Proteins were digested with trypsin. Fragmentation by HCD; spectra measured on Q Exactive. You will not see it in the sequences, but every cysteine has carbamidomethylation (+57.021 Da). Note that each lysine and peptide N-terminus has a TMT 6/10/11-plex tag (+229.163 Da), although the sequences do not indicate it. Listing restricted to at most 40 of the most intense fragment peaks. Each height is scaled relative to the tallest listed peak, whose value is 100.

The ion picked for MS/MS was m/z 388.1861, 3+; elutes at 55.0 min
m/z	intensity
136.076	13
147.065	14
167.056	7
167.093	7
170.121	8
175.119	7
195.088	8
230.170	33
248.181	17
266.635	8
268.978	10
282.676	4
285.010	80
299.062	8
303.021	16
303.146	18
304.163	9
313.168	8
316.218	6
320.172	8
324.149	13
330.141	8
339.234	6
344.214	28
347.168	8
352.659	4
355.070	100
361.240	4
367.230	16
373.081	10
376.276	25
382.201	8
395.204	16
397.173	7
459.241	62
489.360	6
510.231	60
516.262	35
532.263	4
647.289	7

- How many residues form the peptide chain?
  It contains 8 residues.

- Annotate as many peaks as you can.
  136.076: imm(Y), 230.170: cleaved tag, 316.218: a1, 324.149: y5++, 330.141: y3-NH3, 344.214: b1, 347.168: y3, 352.659: y6++, 459.241: b2, 510.231: y4, 516.262: b3, 647.289: y5

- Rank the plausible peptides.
  - NDGHYRGD 0.99

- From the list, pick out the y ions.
  y3, y4, y5 and y6.

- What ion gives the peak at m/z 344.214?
  The peak at m/z 344.214 is assigned to b1, which represents the first residue (N), charge 1+.

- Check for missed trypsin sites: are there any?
  1 altogether: after R6.